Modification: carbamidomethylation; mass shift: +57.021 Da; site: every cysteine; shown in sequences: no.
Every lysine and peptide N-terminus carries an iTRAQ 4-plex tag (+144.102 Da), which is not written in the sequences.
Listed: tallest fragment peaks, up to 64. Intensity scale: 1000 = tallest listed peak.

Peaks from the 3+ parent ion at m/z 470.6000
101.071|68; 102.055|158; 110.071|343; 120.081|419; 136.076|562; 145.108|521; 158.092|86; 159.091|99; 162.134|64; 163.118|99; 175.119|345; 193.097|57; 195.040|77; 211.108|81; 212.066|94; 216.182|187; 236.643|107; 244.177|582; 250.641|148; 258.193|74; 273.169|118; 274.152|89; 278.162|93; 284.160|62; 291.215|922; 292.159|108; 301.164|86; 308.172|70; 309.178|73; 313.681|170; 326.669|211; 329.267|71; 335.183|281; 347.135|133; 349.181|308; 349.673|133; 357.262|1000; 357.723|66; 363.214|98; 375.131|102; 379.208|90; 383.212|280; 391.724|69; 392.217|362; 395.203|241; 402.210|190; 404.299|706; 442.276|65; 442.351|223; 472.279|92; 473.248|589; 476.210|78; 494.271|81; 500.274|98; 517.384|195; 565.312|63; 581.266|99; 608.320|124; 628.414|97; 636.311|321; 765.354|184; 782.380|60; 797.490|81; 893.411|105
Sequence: QEAYEQLLK (99%)
Modifications: only the fixed ones; Formula: C58[13C]6H104N14[15N]2O19; Calculated mass: 1408.7806 Da; Mass error: -1.7 ppm; Explained intensity: 38%; Cleavages seen: 8 of 8; Source protein: Meiosis-specific nuclear structural protein 1 (Mns1, Q61884)
Peaks accounted for: {"y1+": 291.215, "y2+": 404.299, "y3+": 517.384, "b1+": 273.169, "b2+": 402.210, "b3+": 473.248, "b4+": 636.311, "b5+": 765.354, "b6+": 893.411, "y4-NH3+": 628.414, "a4+": 608.320, "Q immonium": 101.071, "E immonium": 102.055, "Y immonium": 136.076, "whole tag": 145.108}

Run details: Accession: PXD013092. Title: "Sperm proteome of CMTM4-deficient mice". The material is from Mus musculus. Recorded for this sample: material: sperm; itraq mix: Cmtm4 knockout and wild type. Enzyme: trypsin. The measurements were made on Q Exactive.